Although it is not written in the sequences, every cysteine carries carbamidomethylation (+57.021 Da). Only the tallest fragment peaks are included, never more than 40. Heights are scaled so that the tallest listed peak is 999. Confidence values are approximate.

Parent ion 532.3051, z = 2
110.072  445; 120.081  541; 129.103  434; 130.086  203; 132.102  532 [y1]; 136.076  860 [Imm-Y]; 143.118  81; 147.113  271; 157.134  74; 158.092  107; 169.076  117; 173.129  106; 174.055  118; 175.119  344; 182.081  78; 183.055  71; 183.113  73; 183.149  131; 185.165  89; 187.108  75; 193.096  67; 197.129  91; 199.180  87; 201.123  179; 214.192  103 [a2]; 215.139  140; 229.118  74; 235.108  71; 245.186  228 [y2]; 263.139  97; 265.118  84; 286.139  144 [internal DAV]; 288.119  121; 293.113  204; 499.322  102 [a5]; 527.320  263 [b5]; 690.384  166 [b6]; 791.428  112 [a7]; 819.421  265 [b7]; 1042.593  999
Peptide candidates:
  KIDAVYELL | almost certain, 99%
Modifications: none
Elemental formula: C50H82N10O15
Calculated mass: 1062.5961 Da
Cleavages seen: 4 of 8
Termini: one end was not made by the enzyme
Residues whose order the peaks leave open: K1-V5

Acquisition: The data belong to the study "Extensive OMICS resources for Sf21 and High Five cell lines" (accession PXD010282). The study's record names Spodoptera frugiperda and Trichoplusia ni. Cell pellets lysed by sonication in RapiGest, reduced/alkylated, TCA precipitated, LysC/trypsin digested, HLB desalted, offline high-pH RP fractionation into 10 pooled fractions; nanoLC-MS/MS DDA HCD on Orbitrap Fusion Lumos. Sample conditions: strain: Sf21; material: cells; extract: tryptic peptides, high pH reversed-phase prefractionated; method: MaxQuant Andromeda peak list, HCD FTMS. The proteins had been digested by trypsin. Processing: isotope clusters collapsed and converted to charge 1; other peaks left as measured.